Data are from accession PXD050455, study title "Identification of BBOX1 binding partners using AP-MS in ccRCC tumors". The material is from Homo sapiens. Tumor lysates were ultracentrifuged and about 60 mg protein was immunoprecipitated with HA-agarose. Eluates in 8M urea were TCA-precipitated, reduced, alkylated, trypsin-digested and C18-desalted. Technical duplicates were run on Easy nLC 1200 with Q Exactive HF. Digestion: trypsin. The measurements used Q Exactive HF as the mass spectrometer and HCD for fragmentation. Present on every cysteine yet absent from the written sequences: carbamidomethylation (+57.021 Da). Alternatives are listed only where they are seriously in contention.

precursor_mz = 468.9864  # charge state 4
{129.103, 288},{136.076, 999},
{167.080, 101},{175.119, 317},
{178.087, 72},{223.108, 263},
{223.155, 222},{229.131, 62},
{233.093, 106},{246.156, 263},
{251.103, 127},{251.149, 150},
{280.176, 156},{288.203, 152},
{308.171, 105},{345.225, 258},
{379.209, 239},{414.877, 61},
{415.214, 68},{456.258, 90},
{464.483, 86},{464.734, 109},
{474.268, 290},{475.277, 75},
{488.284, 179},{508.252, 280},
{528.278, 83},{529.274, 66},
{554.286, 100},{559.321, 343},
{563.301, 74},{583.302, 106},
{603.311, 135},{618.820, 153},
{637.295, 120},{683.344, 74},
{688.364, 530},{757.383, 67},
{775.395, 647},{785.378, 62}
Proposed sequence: not identified
Neutral mass: 1871.916 Da